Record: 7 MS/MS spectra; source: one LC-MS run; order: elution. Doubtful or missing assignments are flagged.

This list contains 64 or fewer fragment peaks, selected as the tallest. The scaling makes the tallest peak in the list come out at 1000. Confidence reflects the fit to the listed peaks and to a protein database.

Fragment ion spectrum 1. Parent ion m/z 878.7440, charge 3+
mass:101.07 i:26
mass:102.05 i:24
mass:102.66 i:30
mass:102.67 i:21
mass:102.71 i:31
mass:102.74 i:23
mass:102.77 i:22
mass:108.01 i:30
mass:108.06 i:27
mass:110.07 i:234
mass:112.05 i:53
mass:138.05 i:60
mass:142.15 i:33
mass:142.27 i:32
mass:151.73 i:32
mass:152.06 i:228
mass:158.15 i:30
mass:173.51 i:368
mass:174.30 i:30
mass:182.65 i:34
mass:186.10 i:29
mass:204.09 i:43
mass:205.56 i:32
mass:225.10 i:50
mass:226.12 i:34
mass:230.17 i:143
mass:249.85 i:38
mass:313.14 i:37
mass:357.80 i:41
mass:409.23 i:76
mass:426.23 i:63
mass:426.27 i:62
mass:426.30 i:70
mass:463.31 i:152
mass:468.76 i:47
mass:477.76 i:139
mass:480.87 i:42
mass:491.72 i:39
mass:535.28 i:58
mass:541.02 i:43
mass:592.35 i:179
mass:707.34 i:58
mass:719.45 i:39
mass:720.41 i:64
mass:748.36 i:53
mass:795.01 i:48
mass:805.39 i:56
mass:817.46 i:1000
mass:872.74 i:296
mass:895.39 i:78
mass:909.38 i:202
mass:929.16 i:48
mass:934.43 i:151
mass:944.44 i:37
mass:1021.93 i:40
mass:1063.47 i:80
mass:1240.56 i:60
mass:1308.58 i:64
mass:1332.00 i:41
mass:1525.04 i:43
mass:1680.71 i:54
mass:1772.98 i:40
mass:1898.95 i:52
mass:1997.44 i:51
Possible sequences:
#1 [+229.1629]-SSQESGEETGSQEN[+0.9840]HPQESK[+229.1629] (probable)
Labelled peaks:
817.46: y5
872.74: parent-H2O^3
110.07: Imm-H
909.38: b15^2
592.35: y3
463.31: y2
934.43: b7
230.17: tag ion
477.76: y6^2
1063.47: b8
409.23: y5^2
720.41: y4
1308.58: b11
535.28: y7^2
707.34: y10^2
805.39: b6
1680.71: b14
748.36: b5
468.76: y6-H2O^2
1021.93: b17^2
226.12: int. PQ
101.07: Imm-Q
102.05: Imm-E

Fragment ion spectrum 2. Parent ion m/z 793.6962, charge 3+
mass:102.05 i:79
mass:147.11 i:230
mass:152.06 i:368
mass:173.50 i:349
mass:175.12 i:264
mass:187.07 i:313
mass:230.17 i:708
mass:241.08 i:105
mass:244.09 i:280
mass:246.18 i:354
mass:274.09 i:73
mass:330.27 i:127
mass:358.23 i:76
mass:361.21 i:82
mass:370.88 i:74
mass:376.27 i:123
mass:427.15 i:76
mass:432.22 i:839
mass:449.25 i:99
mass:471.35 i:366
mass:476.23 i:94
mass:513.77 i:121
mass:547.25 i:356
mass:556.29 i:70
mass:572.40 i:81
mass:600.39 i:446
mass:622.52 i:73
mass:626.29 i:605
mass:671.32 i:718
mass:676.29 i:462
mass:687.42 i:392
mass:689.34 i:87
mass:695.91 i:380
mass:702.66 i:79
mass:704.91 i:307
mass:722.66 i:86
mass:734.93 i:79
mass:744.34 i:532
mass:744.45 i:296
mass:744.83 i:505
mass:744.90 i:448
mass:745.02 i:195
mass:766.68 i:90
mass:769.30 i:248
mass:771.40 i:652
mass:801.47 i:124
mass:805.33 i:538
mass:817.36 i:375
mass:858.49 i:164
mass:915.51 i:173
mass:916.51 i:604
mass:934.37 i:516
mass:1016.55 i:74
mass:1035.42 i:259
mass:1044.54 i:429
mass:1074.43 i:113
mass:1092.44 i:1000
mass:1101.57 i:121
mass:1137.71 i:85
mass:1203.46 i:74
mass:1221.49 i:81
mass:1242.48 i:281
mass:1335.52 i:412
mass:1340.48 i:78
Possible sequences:
#1 K[+229.1629]LESGGGGEGGEGTEEEDGAER (secure)
Labelled peaks:
1092.44: y10
432.22: y4
230.17: tag ion
805.33: y7
934.37: y8
676.29: y6
600.39: b3
1044.54: b9
1335.52: y13
687.42: b4
471.35: b2
547.25: y5
187.07: int. GE
744.45: b5
244.09: int. GGE
175.12: y1
1035.42: y9
915.51: b8
858.49: b7
330.27: a1
801.47: b6
513.77: b9-H2O^2
1101.57: b10
1074.43: y10-H2O
449.25: b8-H2O^2
572.40: a3
1221.49: y11
102.05: Imm-E
1016.55: a9
1203.46: y11-H2O

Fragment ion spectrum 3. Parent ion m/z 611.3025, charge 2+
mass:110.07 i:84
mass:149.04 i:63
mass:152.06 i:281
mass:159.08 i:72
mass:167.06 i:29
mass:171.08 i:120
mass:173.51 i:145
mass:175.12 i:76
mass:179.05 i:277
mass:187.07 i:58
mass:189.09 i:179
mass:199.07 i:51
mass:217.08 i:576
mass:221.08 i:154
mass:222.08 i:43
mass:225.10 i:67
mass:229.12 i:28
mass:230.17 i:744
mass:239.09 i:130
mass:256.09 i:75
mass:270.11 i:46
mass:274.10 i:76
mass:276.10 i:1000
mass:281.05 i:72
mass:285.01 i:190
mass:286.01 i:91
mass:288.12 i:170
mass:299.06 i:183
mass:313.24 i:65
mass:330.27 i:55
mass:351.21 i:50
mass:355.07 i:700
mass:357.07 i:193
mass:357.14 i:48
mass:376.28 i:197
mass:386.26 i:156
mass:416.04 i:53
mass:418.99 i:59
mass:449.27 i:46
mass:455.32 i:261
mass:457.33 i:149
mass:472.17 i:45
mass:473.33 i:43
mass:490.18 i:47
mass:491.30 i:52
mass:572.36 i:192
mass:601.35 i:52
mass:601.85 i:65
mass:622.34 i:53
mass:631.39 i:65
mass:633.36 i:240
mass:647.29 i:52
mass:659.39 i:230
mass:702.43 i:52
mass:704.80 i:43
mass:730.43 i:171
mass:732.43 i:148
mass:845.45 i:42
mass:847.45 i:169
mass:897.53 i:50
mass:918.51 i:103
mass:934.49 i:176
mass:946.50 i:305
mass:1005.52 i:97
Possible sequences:
#1 TDASDVK[+229.1629]PC[+57.0215] (secure)
Labelled peaks:
276.10: y2
230.17: tag ion
217.08: b2
946.50: b7
179.05: y1
633.36: y3
659.39: int. SDVK[+229.1629]
572.36: int. DVK[+229.1629]
189.09: a2
934.49: y6
288.12: b3
847.45: y5
732.43: y4
918.51: a7
1005.52: y7
274.10: int. DAS
256.09: int. DAS-H2O
199.07: b2-H2O
357.14: b4-H2O
490.18: b5
270.11: b3-H2O
472.17: b5-H2O

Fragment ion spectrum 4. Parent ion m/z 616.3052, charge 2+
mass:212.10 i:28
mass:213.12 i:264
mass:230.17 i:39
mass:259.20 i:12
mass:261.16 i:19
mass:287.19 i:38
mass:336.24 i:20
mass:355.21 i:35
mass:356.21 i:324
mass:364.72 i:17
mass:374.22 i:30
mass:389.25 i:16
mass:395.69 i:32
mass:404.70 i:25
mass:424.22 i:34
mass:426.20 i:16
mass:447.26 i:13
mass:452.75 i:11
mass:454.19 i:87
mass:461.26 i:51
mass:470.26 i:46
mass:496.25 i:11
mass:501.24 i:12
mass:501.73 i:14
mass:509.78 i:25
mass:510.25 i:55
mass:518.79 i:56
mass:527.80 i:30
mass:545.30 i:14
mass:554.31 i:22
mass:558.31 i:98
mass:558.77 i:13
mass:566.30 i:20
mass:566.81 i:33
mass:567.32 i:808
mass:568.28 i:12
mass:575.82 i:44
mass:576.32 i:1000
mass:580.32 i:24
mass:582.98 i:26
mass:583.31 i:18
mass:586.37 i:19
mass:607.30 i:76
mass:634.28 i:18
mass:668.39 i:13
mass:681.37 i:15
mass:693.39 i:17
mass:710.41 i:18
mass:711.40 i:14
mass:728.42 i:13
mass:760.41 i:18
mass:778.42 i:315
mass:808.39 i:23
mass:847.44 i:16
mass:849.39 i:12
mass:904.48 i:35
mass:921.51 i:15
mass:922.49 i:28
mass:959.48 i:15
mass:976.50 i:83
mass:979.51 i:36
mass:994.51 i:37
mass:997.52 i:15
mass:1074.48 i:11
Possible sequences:
#1 [+229.1629]-GS[+79.9663]PTRPNPP (secure)
Labelled peaks:
567.32: parent-H3PO4^2
356.21: b2-H3PO4
778.42: y7
213.12: y2
454.19: b2
607.30: parent-H2O^2
510.25: b7^2
461.26: b7-H3PO4^2
230.17: tag ion
287.19: b1
355.21: int. PTR
424.22: y4
395.69: b5-H2O^2
212.10: int. PN
509.78: b8-H3PO4^2
404.70: b5^2
580.32: y5
808.39: b5
554.31: b4-H3PO4
566.30: int. PTRPN
710.41: b5-H3PO4
634.28: b4-H2O
760.41: y7-H2O
426.20: a2
847.44: y8-H3PO4
921.51: b7-H3PO4
681.37: y6
501.73: b7-NH3^2
558.77: b8^2
259.20: a1
501.24: b7-H2O^2

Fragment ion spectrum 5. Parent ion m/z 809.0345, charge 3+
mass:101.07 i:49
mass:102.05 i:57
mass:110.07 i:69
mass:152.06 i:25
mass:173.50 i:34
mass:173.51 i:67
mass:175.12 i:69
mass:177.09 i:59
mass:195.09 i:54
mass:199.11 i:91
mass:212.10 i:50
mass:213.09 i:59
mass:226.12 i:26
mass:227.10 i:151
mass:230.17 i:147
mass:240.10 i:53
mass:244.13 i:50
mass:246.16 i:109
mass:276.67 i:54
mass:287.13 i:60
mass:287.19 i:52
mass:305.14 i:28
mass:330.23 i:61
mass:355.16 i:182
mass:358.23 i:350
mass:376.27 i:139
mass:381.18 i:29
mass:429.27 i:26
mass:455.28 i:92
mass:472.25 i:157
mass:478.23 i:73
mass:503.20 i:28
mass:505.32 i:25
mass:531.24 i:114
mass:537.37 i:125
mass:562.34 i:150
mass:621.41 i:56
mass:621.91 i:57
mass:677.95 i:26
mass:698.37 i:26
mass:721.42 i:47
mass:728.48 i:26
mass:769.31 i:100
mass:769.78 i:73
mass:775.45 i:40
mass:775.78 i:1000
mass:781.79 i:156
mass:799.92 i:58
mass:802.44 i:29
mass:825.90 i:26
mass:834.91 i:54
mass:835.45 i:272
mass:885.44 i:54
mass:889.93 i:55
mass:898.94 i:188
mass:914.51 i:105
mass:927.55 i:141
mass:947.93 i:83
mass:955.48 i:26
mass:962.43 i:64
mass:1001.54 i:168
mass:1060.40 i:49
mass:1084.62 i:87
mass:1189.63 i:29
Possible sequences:
#1 [+229.1629]-GAPPPGEPGLSHS[+79.9663]GSEQPEQTG (favoured)
#2 [+229.1629]-GAPPPGEPGLSHSGS[+79.9663]EQPEQTG (outside chance)
#3 [+229.1629]-GAPPPGEPGLS[+79.9663]HSGSEQPEQTG (outside chance)
Same sequence; the site is what is uncertain.
Labelled peaks for the first candidate:
358.23: b2
835.45: b7
898.94: b17-H3PO4^2
355.16: int. EQP
230.17: tag ion
531.24: y5
455.28: b3
947.93: b17^2
478.23: int. PPPGE
110.07: Imm-H
330.23: a2
287.13: y3-H2O
177.09: y2
102.05: Imm-E
834.91: b16-H3PO4^2
287.19: b1
101.07: Imm-Q
381.18: int. PPGE
1189.63: b11
305.14: y3
698.37: b13-H3PO4^2

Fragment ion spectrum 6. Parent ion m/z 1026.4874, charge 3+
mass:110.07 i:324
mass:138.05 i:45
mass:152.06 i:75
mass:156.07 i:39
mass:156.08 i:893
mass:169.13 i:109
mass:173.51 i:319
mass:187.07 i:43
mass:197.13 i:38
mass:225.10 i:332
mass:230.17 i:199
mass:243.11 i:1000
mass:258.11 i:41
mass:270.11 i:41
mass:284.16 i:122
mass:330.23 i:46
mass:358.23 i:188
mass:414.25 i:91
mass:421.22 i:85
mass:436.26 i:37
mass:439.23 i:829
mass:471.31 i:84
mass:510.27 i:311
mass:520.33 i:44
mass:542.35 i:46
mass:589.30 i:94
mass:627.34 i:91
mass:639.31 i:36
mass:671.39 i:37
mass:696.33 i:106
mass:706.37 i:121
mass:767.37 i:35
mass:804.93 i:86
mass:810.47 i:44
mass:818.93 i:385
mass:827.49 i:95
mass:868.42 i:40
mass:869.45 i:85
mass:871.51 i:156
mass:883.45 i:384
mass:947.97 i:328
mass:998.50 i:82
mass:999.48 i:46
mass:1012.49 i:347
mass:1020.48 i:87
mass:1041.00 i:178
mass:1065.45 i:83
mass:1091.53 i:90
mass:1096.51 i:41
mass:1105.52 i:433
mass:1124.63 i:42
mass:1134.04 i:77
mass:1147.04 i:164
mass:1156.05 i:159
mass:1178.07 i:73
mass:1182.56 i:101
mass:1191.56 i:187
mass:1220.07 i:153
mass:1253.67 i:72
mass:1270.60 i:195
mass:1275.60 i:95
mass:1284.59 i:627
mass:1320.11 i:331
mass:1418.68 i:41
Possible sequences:
#1 [+229.1629]-QIAERPAEETGPQEEEGETAGEAPVSH (secure)
Labelled peaks:
243.11: y2
156.08: y1
439.23: y4
1284.59: b22^2
1105.52: b18^2
818.93: b13^2
883.45: b14^2
1012.49: b16^2
225.10: y2-H2O
1320.11: b23^2
947.97: b15^2
110.07: Imm-H
510.27: y5
230.17: tag ion
358.23: b1
1191.56: b20^2
1041.00: b17^2
1147.04: b19-H2O^2
1156.05: b19^2
1220.07: b21^2
284.16: int. PVS
706.37: b11^2
169.13: int. PV-CO
696.33: y7
1182.56: b20-H2O^2
827.49: b5
1275.60: b22-H2O^2
627.34: b9^2
414.25: b5^2
1020.48: parent-H2O^3
421.22: y4-H2O
471.31: b2
1253.67: b9
330.23: a1
542.35: b3
810.47: b5-NH3
187.07: int. EG
1124.63: b8
1096.51: b18-H2O^2
258.11: int. QE
197.13: int. PV
671.39: b4
639.31: y6
767.37: y8

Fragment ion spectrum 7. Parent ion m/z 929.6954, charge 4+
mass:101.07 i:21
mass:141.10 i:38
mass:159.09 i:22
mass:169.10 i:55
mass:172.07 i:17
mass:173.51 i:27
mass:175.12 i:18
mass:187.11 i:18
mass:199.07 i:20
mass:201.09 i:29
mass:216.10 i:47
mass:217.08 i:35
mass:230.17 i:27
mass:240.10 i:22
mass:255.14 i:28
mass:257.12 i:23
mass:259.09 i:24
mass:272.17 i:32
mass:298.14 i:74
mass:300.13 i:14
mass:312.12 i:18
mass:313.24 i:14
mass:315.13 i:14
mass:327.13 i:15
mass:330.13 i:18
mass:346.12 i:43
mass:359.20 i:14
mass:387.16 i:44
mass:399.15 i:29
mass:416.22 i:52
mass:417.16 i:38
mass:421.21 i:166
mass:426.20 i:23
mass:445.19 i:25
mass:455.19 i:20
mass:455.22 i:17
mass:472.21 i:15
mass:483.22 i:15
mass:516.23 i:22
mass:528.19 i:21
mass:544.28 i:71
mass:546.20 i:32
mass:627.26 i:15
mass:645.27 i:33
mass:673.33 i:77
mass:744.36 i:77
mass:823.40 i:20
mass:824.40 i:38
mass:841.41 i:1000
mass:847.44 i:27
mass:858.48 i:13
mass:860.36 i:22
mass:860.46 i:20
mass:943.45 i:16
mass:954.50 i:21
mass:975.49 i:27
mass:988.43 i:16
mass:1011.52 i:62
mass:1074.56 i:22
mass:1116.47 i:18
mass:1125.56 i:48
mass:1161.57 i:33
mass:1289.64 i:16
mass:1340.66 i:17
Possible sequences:
#1 VSEEAESQQQWDTSK[+229.1629]GEQVSQNGLPAEQGSPR (secure)
Labelled peaks:
841.41: y8
421.21: y8^2
744.36: y7
673.33: y6
298.14: b3-H2O
544.28: y5
1011.52: y10
169.10: b2-H2O
416.22: y4
1125.56: y11
216.10: int. SQ
387.16: int. SQNG
346.12: int. SEE
417.16: int. SEEA
217.08: int. SE
645.27: b6
272.17: y2
201.09: int. EA
255.14: y2-NH3
230.17: tag ion
445.19: b4
259.09: int. EE
257.12: int. QQ
159.09: Imm-W
516.23: b5
860.36: b8
954.50: y9
101.07: Imm-Q
199.07: int. SE-H2O
823.40: y8-H2O
175.12: y1
187.11: b2
1116.47: b10
172.07: int. NG
1340.66: y13
988.43: b9
483.22: int. PAEQG
627.26: b6-H2O
472.21: int. SQQQ
315.13: int. GEQ
300.13: int. QNG
359.20: y3

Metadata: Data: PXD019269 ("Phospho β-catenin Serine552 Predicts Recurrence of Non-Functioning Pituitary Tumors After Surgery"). This sample is of Homo sapiens origin. Experimental condition: material: pituitary tumour tissue; clinical group: non-functioning pituitary tumour; extract: TiO2 phosphopeptide enrichment; tmt channels: non-invasive/non-recurrent (126), invasive (127, 129), recurrent (130); fraction: bRPLC fraction 2. Enzymatic digestion was performed using trypsin. Acquisition details: instrument LTQ Orbitrap, fragmentation HCD.